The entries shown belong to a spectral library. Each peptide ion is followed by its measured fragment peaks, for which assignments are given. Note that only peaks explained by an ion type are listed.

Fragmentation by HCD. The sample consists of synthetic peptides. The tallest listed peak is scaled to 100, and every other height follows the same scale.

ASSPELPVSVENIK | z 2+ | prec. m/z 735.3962
147.113	2	y1
227.103	4	int. PE
228.098	7	b3-H2O
246.108	1	b3
296.124	3	int. SPE-H2O
314.134	2	int. SPE
340.187	7	int. PEL
374.240	1	y3
427.219	4	int. SPEL
443.256	1	y8^2+
454.193	2	b5-H2O
472.204	5	b5
499.798	3	y9^2+
503.282	4	y4
557.292	5	a6
567.277	14	b6-H2O
585.287	26	b6
602.351	2	y5
612.845	100	y11^2+
647.356	36	y12-H2O^2+
656.361	39	y12^2+
689.381	7	y6
699.873	1	y13^2+
700.377	1	y13^2+ iso1
726.392	9	precursor-H2O^2+
781.409	2	b8
788.451	1	y7
885.504	84	y8
967.511	2	b10
998.589	10	y9
1127.636	3	y10
1224.686	10	y11
1311.716	1	y12
1323.685	1	b13
Confidence: very high

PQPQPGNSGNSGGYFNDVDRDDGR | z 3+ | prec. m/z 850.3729
175.119	1	y1
198.124	27	a2
208.108	1	b2-H2O
209.092	2	b2-NH3
226.118	96	b2
232.140	40	y2
269.124	2	int. PGN
309.652	6	y5^2+
323.171	2	b3
347.167	16	y3
416.700	4	y7^2+
434.201	3	b4-NH3
451.230	7	b4
462.192	2	y4
600.287	2	y5-H2O
601.271	2	y5-NH3
618.296	6	y5
743.319	3	y13^2+
775.335	12	y22^3+
786.837	3	y14^2+
814.378	2	y7-H2O
832.387	5	y7
844.698	4	precursor-NH3^3+
872.368	7	y16^2+
915.885	7	y17^2+
972.909	3	y18^2+
1001.420	7	y19^2+
1040.943	5	y20-H2O^2+
1041.436	13	y20-NH3^2+
1049.944	100	y20^2+
1105.464	5	y21-NH3^2+
1113.969	2	y21^2+
1162.507	71	y22^2+
Confidence: very high

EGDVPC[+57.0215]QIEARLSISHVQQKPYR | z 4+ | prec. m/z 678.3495
110.071	36	H immonium
133.042	7	C(cam) immonium
136.076	26	Y immonium
169.060	7	b2-H2O
173.127	9	int. LS-CO
175.119	22	y1
201.122	8	int. LS
215.138	8	int. IE-CO
230.095	9	int. PC[+57.0215]-CO
243.133	7	int. IE
258.090	19	int. PC[+57.0215]
284.088	36	b3-H2O
302.098	25	b3
386.149	10	int. PC[+57.0215]Q
435.238	17	y3
528.280	7	y8^2+
563.327	7	y4
571.806	9	y9^2+
691.395	13	y5
738.395	33	y18^3+
770.743	100	y19^3+
819.449	30	y6
841.973	8	y14^2+
906.489	8	y15^2+
918.519	15	y7
963.038	9	y16^2+
1018.559	11	y17-NH3^2+
1027.074	24	y17^2+
1107.100	16	y18^2+
Confidence: very high